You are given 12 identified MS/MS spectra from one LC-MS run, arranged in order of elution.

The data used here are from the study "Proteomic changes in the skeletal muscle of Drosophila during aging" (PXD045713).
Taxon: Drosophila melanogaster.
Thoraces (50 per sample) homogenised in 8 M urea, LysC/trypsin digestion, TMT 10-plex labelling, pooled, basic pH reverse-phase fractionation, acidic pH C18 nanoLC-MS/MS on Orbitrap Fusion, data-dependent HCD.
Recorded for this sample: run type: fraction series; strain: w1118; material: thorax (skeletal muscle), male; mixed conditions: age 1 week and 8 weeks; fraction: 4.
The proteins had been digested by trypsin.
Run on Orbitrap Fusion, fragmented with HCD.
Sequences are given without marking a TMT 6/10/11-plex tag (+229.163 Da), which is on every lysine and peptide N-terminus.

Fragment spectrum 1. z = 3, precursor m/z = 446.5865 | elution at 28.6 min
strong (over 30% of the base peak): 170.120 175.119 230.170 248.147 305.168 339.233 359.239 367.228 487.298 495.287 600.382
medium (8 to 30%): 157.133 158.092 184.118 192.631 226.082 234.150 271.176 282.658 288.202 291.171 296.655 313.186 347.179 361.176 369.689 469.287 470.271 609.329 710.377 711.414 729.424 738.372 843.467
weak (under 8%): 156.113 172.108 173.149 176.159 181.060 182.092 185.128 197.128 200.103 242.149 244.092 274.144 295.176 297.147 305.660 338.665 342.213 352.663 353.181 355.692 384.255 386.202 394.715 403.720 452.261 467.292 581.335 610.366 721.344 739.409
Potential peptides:
  HQNEIQAIR (confident, 99%)
Assignments:
157.133  AI-CO internal
158.092  y1-NH3+
172.108  QA-CO internal
175.119  y1+
184.118  b1++
185.128  AI internal
200.103  QA internal
226.082  NE-H2O internal
230.170  cleaved tag
242.149  IQ internal
244.092  NE internal
248.147  b2++
271.176  y2-NH3+
288.202  y2+
296.655  b3-NH3++
305.168  b3++
313.186  IQA internal
339.233  a1+
342.213  y3-NH3+
359.239  y3+
361.176  b4-NH3++
367.228  b1+
369.689  b4++
467.292  a2+
469.287  y4-H2O+
470.271  y4-NH3+
487.298  y4+
495.287  b2+
581.335  a3+
600.382  y5+
609.329  b3+
710.377  a4+
711.414  y6-H2O+
721.344  b4-NH3+
729.424  y6+
738.372  b4+
843.467  y7+

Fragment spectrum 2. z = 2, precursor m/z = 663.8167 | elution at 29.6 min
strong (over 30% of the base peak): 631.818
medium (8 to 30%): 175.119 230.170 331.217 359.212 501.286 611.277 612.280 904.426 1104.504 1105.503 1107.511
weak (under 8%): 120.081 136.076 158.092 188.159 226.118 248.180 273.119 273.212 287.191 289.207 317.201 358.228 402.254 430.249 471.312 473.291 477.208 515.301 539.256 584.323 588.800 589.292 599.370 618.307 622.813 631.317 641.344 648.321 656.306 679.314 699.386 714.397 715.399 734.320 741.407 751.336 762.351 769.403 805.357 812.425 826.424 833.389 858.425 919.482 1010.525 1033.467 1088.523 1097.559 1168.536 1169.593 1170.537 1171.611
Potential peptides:
  EAAM[+15.9949]GQGFDR (confident, 99%)
Assignments:
120.081  imm. F
158.092  y1-NH3+
175.119  y1+
230.170  cleaved tag
273.119  y2-NH3+
331.217  a1+
359.212  b1+
402.254  a2+
430.249  b2+
473.291  a3+
477.208  y4-NH3+
501.286  b3+
584.323  b4-CH4SO+
631.818  precursor-CH4SO++
641.344  b5-CH4SO+
648.321  b4+
679.314  y6+
762.351  y7-CH4SO+
769.403  b6-CH4SO+
826.424  b7-CH4SO+
833.389  y8-CH4SO+
904.426  y9-CH4SO+
1088.523  b9-CH4SO+

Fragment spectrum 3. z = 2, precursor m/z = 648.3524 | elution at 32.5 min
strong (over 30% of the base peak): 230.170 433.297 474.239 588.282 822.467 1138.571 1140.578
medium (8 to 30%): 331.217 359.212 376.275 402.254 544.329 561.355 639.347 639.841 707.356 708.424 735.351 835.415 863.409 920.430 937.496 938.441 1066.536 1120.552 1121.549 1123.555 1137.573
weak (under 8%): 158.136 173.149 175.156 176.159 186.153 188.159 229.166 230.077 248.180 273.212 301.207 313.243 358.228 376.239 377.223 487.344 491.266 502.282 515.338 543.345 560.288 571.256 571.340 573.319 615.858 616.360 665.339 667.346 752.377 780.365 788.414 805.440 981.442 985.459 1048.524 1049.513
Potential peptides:
  EDNFQGK (confident, 99%)
Assignments:
230.077  DN internal
230.170  cleaved tag
331.217  a1+
359.212  b1+
376.275  y1+
433.297  y2+
474.239  b2+
543.345  y3-H2O+
544.329  y3-NH3+
560.288  a3+
561.355  y3+
571.256  b3-NH3+
588.282  b3+
639.347  precursor-H2O++
639.841  precursor-NH3++
707.356  a4+
708.424  y4+
735.351  b4+
805.440  y5-NH3+
822.467  y5+
835.415  a5+
863.409  b5+
920.430  b6+
937.496  y6+

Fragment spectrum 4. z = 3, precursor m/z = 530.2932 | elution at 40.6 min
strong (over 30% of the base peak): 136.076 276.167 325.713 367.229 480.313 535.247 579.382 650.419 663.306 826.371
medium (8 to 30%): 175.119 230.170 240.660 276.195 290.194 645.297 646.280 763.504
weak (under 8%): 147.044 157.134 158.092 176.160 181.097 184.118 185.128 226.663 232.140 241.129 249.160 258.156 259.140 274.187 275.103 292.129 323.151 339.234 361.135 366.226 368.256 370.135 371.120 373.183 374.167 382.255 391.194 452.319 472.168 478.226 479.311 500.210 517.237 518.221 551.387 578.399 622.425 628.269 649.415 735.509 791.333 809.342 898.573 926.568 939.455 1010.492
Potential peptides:
  HLVALYQGSDTR (confident, 99%)
Assignments:
136.076  imm. Y
157.134  AL-CO internal
158.092  y1-NH3+
175.119  y1+
184.118  b1++
185.128  AL internal
230.170  cleaved tag
240.660  b2++
258.156  y2-H2O+
259.140  y2-NH3+
276.167  y2+
290.194  b3++
292.129  YQ internal
323.151  y6-H2O++
325.713  b4++
339.234  a1+
361.135  GSDT internal
367.229  b1+
373.183  y3-H2O+
374.167  y3-NH3+
382.255  b5++
391.194  y3+
452.319  a2+
478.226  y4+
480.313  b2+
517.237  y5-H2O+
518.221  y5-NH3+
535.247  y5+
551.387  a3+
579.382  b3+
622.425  a4+
645.297  y6-H2O+
646.280  y6-NH3+
650.419  b4+
663.306  y6+
735.509  a5+
763.504  b5+
809.342  y7-NH3+
826.371  y7+
898.573  a6+
926.568  b6+
939.455  y8+
1010.492  y9+

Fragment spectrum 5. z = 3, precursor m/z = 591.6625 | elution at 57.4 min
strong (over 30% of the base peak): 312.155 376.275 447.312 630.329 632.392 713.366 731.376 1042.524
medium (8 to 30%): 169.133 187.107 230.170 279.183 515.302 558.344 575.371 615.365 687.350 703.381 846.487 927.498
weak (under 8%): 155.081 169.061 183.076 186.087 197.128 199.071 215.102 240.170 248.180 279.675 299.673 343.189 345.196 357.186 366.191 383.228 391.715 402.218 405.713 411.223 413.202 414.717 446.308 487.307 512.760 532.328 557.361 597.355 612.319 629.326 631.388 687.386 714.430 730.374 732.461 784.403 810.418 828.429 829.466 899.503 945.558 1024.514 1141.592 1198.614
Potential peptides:
  DGLDTPVDVGQAK (confident, 99%)
Assignments:
169.133  PV-CO internal
186.087  GQ internal
187.107  VD-CO internal
197.128  PV internal
215.102  VD internal
230.170  cleaved tag
279.675  y3-NH3++
312.155  PVD internal
345.196  b1+
376.275  y1+
402.218  b2+
411.223  PVDV internal
413.202  DTPV internal
447.312  y2+
487.307  a3+
515.302  b3+
557.361  y3-H2O+
558.344  y3-NH3+
575.371  y3+
612.319  b4-H2O+
615.365  y4-NH3+
630.329  b4+
632.392  y4+
703.381  a5+
713.366  b5-H2O+
714.430  y5-NH3+
731.376  b5+
810.418  b6-H2O+
828.429  b6+
829.466  y6-NH3+
846.487  y6+
899.503  a7+
927.498  b7+
945.558  y7+
1024.514  b8-H2O+
1042.524  b8+
1141.592  b9+
1198.614  b10+

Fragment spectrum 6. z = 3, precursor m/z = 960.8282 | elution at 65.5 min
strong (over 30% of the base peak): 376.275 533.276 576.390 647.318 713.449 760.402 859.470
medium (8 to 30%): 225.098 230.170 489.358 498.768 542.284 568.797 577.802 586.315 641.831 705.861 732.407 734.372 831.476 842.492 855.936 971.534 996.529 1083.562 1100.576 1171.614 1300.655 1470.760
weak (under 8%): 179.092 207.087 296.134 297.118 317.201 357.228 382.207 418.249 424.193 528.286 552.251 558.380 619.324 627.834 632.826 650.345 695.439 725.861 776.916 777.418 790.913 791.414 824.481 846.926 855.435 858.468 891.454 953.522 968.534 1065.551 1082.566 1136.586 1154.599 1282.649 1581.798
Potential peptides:
  STDNLVHSAQQGLEAEEEHSLK (confident, 99%)
Assignments:
207.087  HS-H2O internal
225.098  HS internal
230.170  cleaved tag
296.134  HSA internal
317.201  b1+
357.228  y4++
376.275  y1+
418.249  b2+
424.193  HSAQ internal
489.358  y2+
498.768  b7++
533.276  b3+
542.284  b8++
558.380  y3-H2O+
568.797  b9-H2O++
576.390  y3+
577.802  b9++
586.315  y8++
619.324  a4+
632.826  b10-H2O++
641.831  b10++
647.318  b4+
695.439  y4-H2O+
705.861  b11++
713.449  y4+
725.861  b12-NH3++
732.407  a5+
734.372  b12++
760.402  b5+
790.913  b13++
791.414  b13++ iso1
824.481  y5-H2O+
831.476  a6+
842.492  y5+
846.926  b14-NH3++
855.435  b14++
855.936  b14++ iso1
859.470  b6+
953.522  y6-H2O+
968.534  a7+
971.534  y6+
996.529  b7+
1065.551  b8-H2O+
1082.566  y7-H2O+
1083.562  b8+
1100.576  y7+
1136.586  b9-H2O+
1154.599  b9+
1171.614  y8+
1282.649  b10+
1300.655  y9+
1470.760  y11+
1581.798  y12-NH3+

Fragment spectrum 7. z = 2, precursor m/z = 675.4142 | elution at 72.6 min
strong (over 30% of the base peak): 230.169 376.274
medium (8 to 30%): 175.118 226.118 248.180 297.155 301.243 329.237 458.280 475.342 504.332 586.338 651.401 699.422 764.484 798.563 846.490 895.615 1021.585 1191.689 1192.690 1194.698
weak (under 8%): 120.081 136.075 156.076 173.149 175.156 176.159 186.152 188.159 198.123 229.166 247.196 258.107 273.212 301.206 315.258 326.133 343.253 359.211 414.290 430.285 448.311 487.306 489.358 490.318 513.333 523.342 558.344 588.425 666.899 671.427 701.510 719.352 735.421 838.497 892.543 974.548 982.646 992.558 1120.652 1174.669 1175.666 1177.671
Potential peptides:
  VEQIFQK (confident, 99%)
Assignments:
120.081  imm. F
230.169  cleaved tag
301.243  a1+
329.237  b1+
376.274  y1+
430.285  a2+
458.280  b2+
487.306  y2-NH3+
504.332  y2+
558.344  a3+
586.338  b3+
651.401  y3+
666.899  precursor-NH3++
671.427  a4+
699.422  b4+
764.484  y4+
846.490  b5+
892.543  y5+
974.548  b6+
1021.585  y6+

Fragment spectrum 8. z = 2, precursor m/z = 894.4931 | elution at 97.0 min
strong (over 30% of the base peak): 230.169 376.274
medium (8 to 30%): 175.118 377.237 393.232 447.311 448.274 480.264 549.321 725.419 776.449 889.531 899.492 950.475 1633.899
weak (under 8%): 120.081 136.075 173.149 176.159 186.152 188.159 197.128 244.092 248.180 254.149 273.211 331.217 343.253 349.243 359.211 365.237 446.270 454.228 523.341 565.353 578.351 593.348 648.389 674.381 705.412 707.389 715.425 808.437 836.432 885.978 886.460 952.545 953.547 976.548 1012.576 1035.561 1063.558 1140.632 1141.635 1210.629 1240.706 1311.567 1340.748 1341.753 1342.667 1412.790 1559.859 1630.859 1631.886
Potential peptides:
  YSLNENIFMAK (confident, 99%)
Assignments:
120.081  imm. F
136.075  imm. Y
230.169  cleaved tag
365.237  a1+
376.274  y1+
393.232  b1+
447.311  y2+
480.264  b2+
565.353  a3+
578.351  y3+
593.348  b3+
707.389  b4+
725.419  y4+
808.437  a5+
836.432  b5+
885.978  precursor-NH3++
950.475  b6+
952.545  y6+
953.547  y6+ iso1
1035.561  a7+
1063.558  b7+
1210.629  b8+

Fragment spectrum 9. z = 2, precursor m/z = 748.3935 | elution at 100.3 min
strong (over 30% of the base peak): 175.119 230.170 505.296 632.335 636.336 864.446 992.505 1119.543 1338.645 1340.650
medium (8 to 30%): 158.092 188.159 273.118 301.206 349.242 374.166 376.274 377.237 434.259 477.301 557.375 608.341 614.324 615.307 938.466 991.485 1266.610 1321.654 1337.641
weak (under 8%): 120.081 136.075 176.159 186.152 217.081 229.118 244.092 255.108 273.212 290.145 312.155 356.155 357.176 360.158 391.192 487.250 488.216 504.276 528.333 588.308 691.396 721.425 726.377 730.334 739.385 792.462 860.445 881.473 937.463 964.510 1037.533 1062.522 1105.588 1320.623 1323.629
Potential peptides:
  FGAMLDQLTDR (confident, 99%)
Assignments:
120.081  imm. F
158.092  y1-NH3+
175.119  y1+
217.081  TD internal
229.118  LD internal
230.170  cleaved tag
244.092  DQ internal
273.118  y2-NH3+
290.145  y2+
349.242  a1+
357.176  LDQ internal
360.158  MLD internal
374.166  y3-NH3+
377.237  b1+
391.192  y3+
434.259  b2+
477.301  a3+
487.250  y4-NH3+
488.216  MLDQ internal
504.276  y4+
505.296  b3+
608.341  a4+
614.324  y5-H2O+
615.307  y5-NH3+
632.335  y5+
636.336  b4+
730.334  y6-NH3+
739.385  precursor-H2O++
860.445  y7+
864.446  b6+
964.510  a7+
991.485  y8+
992.505  b7+
1062.522  y9+
1105.588  b8+
1119.543  y10+
1321.654  b10+

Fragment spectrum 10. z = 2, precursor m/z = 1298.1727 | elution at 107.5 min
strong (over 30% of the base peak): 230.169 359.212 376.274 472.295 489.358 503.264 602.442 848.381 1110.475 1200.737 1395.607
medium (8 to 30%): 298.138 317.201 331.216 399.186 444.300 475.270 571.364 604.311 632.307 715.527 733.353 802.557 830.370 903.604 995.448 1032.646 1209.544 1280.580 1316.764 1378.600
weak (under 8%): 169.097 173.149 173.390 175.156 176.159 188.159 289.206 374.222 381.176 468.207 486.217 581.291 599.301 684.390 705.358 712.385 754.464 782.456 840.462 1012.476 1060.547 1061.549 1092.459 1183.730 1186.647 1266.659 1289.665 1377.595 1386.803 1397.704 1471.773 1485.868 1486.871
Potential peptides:
  SGEETDFDVADPAETSLLIK (confident, 99%)
Assignments:
169.097  PA internal
230.169  cleaved tag
289.206  a1+
298.138  PAE internal
317.201  b1+
374.222  b2+
376.274  y1+
399.186  PAET internal
475.270  a3+
486.217  PAETS internal
489.358  y2+
503.264  b3+
599.301  PAETSL internal
602.442  y3+
604.311  a4+
632.307  b4+
705.358  a5+
715.527  y4+
733.353  b5+
802.557  y5+
830.370  b6-H2O+
848.381  b6+
903.604  y6+
995.448  b7+
1032.646  y7+
1092.459  b8-H2O+
1110.475  b8+
1200.737  y9+
1209.544  b9+
1280.580  b10+
1289.665  precursor-NH3++
1377.595  b11-H2O+
1378.600  b11-H2O+ iso1
1386.803  y11+
1395.607  b11+
1485.868  y12+
1486.871  y12+ iso1

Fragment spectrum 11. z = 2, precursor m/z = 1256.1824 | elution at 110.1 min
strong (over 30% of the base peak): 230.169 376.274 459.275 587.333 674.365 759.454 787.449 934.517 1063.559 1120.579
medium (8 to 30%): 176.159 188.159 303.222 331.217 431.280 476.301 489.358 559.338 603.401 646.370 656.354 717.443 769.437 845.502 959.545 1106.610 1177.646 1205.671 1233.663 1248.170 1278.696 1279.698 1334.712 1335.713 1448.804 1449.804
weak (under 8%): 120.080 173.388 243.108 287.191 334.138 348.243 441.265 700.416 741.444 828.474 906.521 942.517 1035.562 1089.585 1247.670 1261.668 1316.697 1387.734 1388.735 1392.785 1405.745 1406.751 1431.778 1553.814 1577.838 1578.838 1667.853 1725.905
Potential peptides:
  TQQSIFEGITAFNQNNLK (confident, 99%)
Assignments:
120.080  imm. F
230.169  cleaved tag
243.108  NQ internal
303.222  a1+
331.217  b1+
334.138  FEG internal
376.274  y1+
431.280  a2+
441.265  b2-H2O+
459.275  b2+
489.358  y2+
559.338  a3+
587.333  b3+
603.401  y3+
646.370  a4+
656.354  b4-H2O+
674.365  b4+
700.416  y4-NH3+
717.443  y4+
759.454  a5+
769.437  b5-H2O+
787.449  b5+
828.474  y5-NH3+
845.502  y5+
906.521  a6+
934.517  b6+
942.517  y6-NH3+
959.545  y6+
1035.562  a7+
1063.559  b7+
1089.585  y7-NH3+
1106.610  y7+
1120.579  b8+
1177.646  y8+
1205.671  a9+
1233.663  b9+
1247.670  precursor-NH3++
1261.668  y9-NH3+
1278.696  y9+
1279.698  y9+ iso1
1316.697  b10-H2O+
1334.712  b10+
1335.713  b10+ iso1
1387.734  b11-H2O+
1388.735  b11-H2O+ iso1
1405.745  b11+
1431.778  y11-NH3+
1448.804  y11+
1449.804  y11+ iso1
1577.838  y12+
1578.838  y12+ iso1

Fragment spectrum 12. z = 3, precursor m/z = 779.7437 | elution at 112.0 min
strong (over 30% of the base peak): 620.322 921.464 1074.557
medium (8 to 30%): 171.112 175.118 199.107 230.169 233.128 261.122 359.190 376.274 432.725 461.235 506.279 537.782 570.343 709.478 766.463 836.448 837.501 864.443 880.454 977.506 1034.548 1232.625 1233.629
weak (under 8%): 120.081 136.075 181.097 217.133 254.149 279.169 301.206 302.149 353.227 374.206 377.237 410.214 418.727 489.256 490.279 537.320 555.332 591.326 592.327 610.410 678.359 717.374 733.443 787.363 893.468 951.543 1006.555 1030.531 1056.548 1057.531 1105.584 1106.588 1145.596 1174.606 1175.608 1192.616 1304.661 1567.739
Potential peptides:
  FENPFGLASAPPTTSTAMIR (confident, 99%)
Assignments:
120.081  imm. F
171.112  GL internal
175.118  y1+
181.097  PT-H2O internal
199.107  PT internal
230.169  cleaved tag
302.149  PFG internal
377.237  b1+
489.256  y9++
490.279  y4+
506.279  b2+
537.782  y10++
591.326  y5+
592.327  a3+
620.322  b3+
678.359  y6+
717.374  b4+
836.448  a5+
864.443  b5+
880.454  y8+
893.468  a6+
921.464  b6+
977.506  y9+
1006.555  a7+
1034.548  b7+
1056.548  y10-H2O+
1057.531  y10-NH3+
1074.557  y10+
1105.584  b8+
1106.588  b8+ iso1
1145.596  y11+
1174.606  b9-H2O+
1175.608  b9-H2O+ iso1
1192.616  b9+
1232.625  y12+
1233.629  y12+ iso1